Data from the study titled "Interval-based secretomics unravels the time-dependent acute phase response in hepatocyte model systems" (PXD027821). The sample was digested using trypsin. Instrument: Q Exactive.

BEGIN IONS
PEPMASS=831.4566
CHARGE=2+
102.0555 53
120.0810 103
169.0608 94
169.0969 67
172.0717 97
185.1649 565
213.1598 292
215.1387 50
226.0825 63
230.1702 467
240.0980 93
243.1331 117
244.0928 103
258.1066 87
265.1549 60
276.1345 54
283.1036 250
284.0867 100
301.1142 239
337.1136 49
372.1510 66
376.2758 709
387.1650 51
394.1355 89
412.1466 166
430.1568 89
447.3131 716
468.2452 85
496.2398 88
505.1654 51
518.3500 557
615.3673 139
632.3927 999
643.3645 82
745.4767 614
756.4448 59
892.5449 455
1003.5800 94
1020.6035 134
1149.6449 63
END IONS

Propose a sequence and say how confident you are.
{"VLEGNEQFINAAK(tmt)": "99%"}

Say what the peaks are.
  376.2758 y1
  447.3131 y2
  518.3500 y3
  632.3927 y4
  745.4767 y5
  892.5449 y6
  1020.6035 y7
  1149.6449 y8
  213.1598 b2
  615.3673 y4-NH3
  1003.5800 y7-NH3
  496.2398 b5-NH3
  185.1649 a2
  172.0717 int GN
  215.1387 int LE-CO
  226.0825 int NE-H2O
  240.0980 int EQ-H2O
  243.1331 int LE
  244.0928 int NE
  258.1066 int EQ
  276.1345 int QF
  283.1036 int EGN-H2O
  301.1142 int EGN
  372.1510 int NEQ
  430.1568 int EGNE
  102.0555 E immonium
  120.0810 F immonium
  230.1702 whole tag

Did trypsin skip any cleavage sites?
Missed cleavages: none.

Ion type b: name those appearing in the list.
b2.

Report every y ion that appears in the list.
y1, y2, y3, y4, y5, y6, y7 and y8.